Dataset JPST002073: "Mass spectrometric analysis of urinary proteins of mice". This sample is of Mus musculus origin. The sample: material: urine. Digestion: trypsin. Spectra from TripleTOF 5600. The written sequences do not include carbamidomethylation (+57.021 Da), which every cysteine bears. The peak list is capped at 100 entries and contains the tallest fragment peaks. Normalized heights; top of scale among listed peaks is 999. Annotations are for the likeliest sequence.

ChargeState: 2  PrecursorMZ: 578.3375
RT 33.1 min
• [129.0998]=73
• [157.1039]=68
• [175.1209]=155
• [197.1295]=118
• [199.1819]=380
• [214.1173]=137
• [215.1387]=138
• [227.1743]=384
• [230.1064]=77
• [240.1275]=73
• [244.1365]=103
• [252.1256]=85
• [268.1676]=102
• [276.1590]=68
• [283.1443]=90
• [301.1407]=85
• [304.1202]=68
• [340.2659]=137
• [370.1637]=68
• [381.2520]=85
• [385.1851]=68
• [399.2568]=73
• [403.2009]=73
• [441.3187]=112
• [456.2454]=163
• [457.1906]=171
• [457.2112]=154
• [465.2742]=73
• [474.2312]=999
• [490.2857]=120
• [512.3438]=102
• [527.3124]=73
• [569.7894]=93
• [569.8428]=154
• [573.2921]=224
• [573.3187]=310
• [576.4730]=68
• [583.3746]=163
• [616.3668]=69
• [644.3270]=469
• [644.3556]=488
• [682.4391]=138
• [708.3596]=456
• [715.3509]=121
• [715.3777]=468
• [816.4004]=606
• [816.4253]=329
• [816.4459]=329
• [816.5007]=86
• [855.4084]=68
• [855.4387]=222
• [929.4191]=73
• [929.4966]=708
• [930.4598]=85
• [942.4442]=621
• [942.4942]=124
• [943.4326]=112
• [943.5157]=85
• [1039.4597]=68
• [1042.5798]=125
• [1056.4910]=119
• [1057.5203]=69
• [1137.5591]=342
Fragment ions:
y1 175.1209
internal VP 197.1295
a2 199.1819
internal LT 215.1387
b2 227.1743
b3 340.2659
internal LLTA 399.2568
y9-18(2+) 456.2454
y4-17 457.2112
y4 474.2312
b5 512.3438
y5 573.2921
b6 583.3746
y6 644.3270
b7 682.4391
y7 715.3777
y8 816.4253
y9 929.4966
y10 1042.5798
Proposed peptide: LLLTAAVPSDR
Reliability: 0.99
Calculated monoisotopic mass: 1154.6659 Da; Cleavages seen: 8 of 10; Protein's organism: Mus musculus; Observed mass: 1154.660 Da; Residues whose order the peaks leave open: P8-D10